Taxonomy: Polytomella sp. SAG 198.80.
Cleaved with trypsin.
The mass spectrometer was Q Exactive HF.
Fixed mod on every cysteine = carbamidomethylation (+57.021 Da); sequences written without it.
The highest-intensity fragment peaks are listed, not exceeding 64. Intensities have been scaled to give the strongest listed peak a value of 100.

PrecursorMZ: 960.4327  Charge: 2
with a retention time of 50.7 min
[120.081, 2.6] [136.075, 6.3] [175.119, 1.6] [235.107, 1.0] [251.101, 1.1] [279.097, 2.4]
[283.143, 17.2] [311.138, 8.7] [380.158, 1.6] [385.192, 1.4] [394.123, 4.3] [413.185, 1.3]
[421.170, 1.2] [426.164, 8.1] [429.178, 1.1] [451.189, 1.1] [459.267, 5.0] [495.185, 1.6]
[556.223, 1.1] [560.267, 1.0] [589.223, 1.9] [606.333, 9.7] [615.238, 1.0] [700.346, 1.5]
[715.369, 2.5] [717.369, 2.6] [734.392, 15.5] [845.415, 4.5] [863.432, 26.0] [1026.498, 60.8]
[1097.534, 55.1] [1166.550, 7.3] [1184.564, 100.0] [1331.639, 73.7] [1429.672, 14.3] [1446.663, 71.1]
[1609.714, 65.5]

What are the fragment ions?
175.119 y1 +R, 459.267 y4 +GLN, 606.333 y5 +F, 734.392 y6 +Q, 863.432 y7 +E, 1026.498 y8 +Y, 1097.534 y9 +A, 1184.564 y10 +S, 1331.639 y11 +F, 1446.663 y12 +D, 1609.714 y13 +Y, 311.138 b2 +YF, 589.223 b4 +YD, 717.369 y6-NH3, 845.415 y7-H2O, 1166.550 y10-H2O, 283.143 a2, 235.107 internal FS, 251.101 internal YD-CO, 279.097 internal YD, 421.170 internal YEQ, 426.164 internal FYD, 120.081 immonium F, 136.075 immonium Y

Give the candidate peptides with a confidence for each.
1. YFYDFSAYEQFGLNR | 99%

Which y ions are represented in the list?
y1, y4, y5, y6, y7, y8, y9, y10, y11, y12 and y13.

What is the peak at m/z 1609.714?
m/z: 1609.714 | Ion: y13 | Description: the last 13 residues (YDFSAYEQFGLNR), charge 1+

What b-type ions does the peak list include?
b2 and b4.